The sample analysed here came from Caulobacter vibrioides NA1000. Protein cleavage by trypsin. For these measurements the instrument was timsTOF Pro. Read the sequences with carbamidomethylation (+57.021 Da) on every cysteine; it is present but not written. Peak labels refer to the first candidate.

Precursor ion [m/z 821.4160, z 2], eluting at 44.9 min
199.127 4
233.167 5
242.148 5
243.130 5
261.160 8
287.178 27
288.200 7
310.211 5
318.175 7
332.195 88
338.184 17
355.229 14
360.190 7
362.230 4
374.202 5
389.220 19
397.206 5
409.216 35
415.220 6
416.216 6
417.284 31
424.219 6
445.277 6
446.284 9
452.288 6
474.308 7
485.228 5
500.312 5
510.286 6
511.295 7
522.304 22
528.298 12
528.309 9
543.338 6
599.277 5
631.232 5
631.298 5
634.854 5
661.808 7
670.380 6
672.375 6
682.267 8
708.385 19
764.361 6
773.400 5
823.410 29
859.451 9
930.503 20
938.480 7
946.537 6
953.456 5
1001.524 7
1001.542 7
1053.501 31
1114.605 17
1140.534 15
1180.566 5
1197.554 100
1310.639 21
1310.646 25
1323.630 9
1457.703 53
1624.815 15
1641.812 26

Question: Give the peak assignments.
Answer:
m/z 1197.554: y10
m/z 332.195: b3
m/z 1457.703: y12
m/z 409.216: y3
m/z 1053.501: y8
m/z 417.284: a4
m/z 823.410: y6
m/z 522.304: y4
m/z 1310.639: y11
m/z 708.385: y5
m/z 389.220: internal AFLG
m/z 338.184: y2
m/z 1140.534: y9
m/z 261.160: internal FL
m/z 672.375: b7-H2O
m/z 445.277: b4
m/z 599.277: y10 2+
m/z 233.167: internal FL-CO

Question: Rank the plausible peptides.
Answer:
- IAFLGSTEDWLAYR	0.99
Looks chimeric with: IAETIIAAANEVIEGK, 2+, precursor 821.46. Ions: b4 415.220, y8 859.451, y10 1001.524, y11 1114.605